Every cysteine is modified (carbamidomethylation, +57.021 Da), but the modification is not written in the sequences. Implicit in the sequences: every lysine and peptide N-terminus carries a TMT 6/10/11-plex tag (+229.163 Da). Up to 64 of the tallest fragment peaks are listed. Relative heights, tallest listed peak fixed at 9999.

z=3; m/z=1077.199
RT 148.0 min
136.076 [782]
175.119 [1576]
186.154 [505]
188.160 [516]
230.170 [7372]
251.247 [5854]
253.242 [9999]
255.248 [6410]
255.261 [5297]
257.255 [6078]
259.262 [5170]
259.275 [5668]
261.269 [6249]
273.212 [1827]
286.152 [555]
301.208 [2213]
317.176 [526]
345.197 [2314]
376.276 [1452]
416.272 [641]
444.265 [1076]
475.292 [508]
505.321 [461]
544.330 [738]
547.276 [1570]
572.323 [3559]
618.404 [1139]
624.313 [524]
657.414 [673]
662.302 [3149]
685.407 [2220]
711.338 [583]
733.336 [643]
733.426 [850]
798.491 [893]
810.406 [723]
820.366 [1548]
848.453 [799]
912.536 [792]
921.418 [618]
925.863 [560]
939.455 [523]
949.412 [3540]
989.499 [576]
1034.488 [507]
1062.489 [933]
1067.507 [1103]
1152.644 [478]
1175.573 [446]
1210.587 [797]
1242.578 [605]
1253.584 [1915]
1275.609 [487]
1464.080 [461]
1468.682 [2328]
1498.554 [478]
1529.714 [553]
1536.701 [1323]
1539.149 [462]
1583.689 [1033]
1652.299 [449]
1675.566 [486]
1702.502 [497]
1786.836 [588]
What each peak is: y1 = 175.12, y6 = 624.31, y7 = 711.34, y8 = 810.41, y9 = 939.46, y10 = 1067.51, y11 = 1253.58, y13 = 1468.68, y14 = 1583.69, b1 = 301.21, b3 = 547.28, b4 = 662.30, b5 = 733.34, b6 = 820.37, b7 = 949.41, b8 = 1062.49, b9 = 1175.57, b17(2+) = 1210.59, y3-NH3 = 286.15, a1 = 273.21, a7 = 921.42, Imm-Y = 136.08, cleaved tag = 230.17
Matches: {"AMDDASEILNKDSQWQEVSSAYGAR": "firm, 99%"}
Formula: C132[13C]8H219N35[15N]2O48S; Intensity explained: 32%; Bond coverage: 17 of 24; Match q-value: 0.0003; Neutral mass: 3228.575 Da
Probable second peptide in the scan: DVQILNSCFDDIEK [z=2] - y1 = 376.28, b2 = 444.27, b3 = 572.32, y3 = 618.40, b4 = 685.41, y4 = 733.43, b5 = 798.49, y5 = 848.45, b6 = 912.54, y8 = 1242.58

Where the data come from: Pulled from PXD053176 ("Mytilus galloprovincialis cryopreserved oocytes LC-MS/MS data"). The material is from Mytilus galloprovincialis. Sample details: material: oocytes; multiplexed conditions: seawater control, DMSO 1.5 M, ethylene glycol 1.5 M, each cryoprotectant with flash freezing or monitored slow freezing; fraction: 4. Proteins were digested with trypsin. The instrument used was LTQ Orbitrap Elite.